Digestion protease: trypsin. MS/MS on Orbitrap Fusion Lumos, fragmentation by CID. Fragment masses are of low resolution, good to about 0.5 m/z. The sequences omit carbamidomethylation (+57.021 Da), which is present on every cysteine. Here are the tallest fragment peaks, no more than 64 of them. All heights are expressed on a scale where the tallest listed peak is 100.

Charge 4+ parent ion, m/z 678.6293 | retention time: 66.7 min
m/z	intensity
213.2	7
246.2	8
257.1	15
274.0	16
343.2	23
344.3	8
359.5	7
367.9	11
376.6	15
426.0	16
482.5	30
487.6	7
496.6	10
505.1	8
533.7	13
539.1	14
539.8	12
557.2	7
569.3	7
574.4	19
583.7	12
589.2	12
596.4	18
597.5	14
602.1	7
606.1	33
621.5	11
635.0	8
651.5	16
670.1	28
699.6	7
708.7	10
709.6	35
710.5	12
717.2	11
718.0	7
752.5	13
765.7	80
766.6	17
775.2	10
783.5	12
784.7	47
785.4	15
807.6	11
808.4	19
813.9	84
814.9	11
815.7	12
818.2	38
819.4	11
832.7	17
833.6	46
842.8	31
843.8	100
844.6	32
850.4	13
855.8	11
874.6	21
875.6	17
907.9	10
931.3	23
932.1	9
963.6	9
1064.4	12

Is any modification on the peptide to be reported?
None.

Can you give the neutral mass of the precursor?
2710.488 Da. Working: subtract the proton mass 1.00728 from the m/z, then multiply by 4.

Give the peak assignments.
596.4 y(5), 808.4 y(7) +VL, 651.5 y(12)++, 765.7 y(14)++ +LD, 843.8 y(16)++ +GV, 784.7 y(22)+++, 813.9 y(23)+++ +S, 842.8 y(24)+++ +S, 274.0 b(2) +WS, 343.2 b(3)-H2O, 569.3 b(5)-NH3, 246.2 a(2), 783.5 a(7)

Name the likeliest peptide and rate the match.
WSSPKPQSQGVLDPLLAVVLSQHPK
Estimated probability: 0.99

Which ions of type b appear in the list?
b2.

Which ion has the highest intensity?
What appears at m/z 843.8 is y(16)++, namely the last 16 residues (GVLDPLLAVVLSQHPK), charge 2+.